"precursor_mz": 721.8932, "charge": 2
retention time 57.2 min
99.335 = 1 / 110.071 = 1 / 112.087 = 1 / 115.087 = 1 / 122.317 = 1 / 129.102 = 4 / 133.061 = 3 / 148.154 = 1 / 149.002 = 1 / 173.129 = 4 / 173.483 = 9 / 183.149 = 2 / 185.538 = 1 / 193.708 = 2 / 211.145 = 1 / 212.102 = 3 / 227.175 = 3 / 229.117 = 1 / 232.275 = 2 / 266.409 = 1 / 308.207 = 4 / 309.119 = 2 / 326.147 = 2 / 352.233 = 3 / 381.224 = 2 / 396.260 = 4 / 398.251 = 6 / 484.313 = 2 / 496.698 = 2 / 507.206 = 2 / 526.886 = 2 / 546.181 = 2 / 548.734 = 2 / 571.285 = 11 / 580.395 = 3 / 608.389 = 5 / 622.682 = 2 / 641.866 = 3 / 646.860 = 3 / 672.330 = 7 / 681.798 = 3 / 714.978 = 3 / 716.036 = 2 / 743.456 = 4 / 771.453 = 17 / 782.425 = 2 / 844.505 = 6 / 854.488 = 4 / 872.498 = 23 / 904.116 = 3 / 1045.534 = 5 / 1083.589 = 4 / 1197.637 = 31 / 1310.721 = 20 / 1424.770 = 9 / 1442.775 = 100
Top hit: RLQPIYTPNGGIN [confident, 99%]
Share of listed intensity explained: 76%
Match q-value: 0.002
Protein's organism: Homo sapiens
Measured neutral mass: 1441.772 Da
Labelled peaks:
ion	m/z
p	1442.775
b11	1197.637
b7	872.498
b12	1310.721
b6	771.453
y6	571.285
y7	672.330
b3	398.251
a7	844.505
y10	1045.534
b5	608.389
a6	743.456
b9	1083.589
b7-H2O	854.488
a5	580.395
y1	133.061
b12-H2O++	646.860
int(PN)	212.102
int(PNGG)	326.147
int(PI-CO)	183.149
b3-NH3	381.224
y2-NH3	229.117
int(PI)	211.145
immonium R-NH3	112.087

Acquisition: Sample from Homo sapiens. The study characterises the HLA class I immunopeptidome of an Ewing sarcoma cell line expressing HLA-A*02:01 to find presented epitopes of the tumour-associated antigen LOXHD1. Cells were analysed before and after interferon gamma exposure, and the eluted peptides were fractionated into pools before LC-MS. The sample: run type: fraction series; strain: SK-N-MC expressing HLA-A*02:01; material: cells; health: Ewing sarcoma; treatment: untreated; extract: HLA class I peptides (bb7.2 immunoprecipitation); fraction: 8. The peptides under study were measured in the absence of a protease digestion step. MS instrument: Orbitrap Fusion.